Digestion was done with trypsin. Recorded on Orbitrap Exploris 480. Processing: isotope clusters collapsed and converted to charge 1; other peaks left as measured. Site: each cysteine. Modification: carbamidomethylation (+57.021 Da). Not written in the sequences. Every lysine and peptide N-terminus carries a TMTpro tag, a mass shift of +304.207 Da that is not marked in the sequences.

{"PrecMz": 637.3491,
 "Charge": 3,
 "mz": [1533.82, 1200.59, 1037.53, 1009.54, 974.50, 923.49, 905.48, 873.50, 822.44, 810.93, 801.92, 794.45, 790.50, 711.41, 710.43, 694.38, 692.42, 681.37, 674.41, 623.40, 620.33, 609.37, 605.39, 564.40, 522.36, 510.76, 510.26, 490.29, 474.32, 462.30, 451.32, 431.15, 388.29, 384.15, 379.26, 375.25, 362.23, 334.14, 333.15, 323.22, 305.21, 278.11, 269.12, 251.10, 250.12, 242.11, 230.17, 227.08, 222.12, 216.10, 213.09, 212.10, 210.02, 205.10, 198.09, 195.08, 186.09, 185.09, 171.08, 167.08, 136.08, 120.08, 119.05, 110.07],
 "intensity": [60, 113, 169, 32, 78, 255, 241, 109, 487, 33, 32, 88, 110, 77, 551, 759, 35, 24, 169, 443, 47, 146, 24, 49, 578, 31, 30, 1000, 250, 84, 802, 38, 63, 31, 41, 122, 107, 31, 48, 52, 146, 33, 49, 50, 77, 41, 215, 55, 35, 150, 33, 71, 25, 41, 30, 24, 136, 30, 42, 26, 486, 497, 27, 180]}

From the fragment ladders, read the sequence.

Since the precursor at m/z 637.3491 has charge 3+, its neutral mass is 1909.025 Da.

y-ion series, C-terminus onward, starting at 19.018 (water plus a proton):
y1 451.32: +432.30 = K(+304.21)
y2 522.36: +71.04 = A
y3 623.40: +101.04 = T
y4 710.43: +87.03 = S
y5 873.50: +163.07 = Y
From the last y ion to the whole peptide (MH+): 1036.53 = a stretch that the mass alone does not identify

b ladder from the N-terminus, baseline proton = 1.007:
b1 362.23: +361.22 = G with the terminal +304.21
b2 490.29: +128.06 = Q
b4 694.38: +204.09 = a gap that may be F + G (this step gives no order)
b5 822.44: +128.06 = Q
b6 923.49: +101.05 = T
b7 1037.53: +114.04 = N
b8 1200.59: +163.06 = Y

That gives GQ[gap 204.09]QTNYSTAK; these steps do not settle the rest.

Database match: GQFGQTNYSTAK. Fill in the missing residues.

- FG: calculated 204.090, observed 204.09
Its calculated mass is 1909.019 Da, and the precursor gives 1909.025.

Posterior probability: 0.99
Marked peaks:
* 451.32 = y1 +K
* 522.36 = y2 +A
* 623.40 = y3 +T
* 710.43 = y4 +S
* 873.50 = y5 +Y
* 362.23 = b1 +G
* 490.29 = b2 +Q
* 694.38 = b4 +FG
* 822.44 = b5 +Q
* 923.49 = b6 +T
* 1037.53 = b7 +N
* 1200.59 = b8 +Y
* 605.39 = y3-18
* 692.42 = y4-18
* 620.33 = b3-17
* 905.48 = b6-18
* 462.30 = a2
* 609.37 = a3
* 794.45 = a5
* 1009.54 = a7
* 186.09 = int GQ
* 198.09 = int TN-18
* 205.10 = int FG
* 216.10 = int TN
* 250.12 = int NY-28
* 278.11 = int NY
* 333.15 = int QFG
* 120.08 = imm F
* 136.08 = imm Y
* 305.21 = whole tag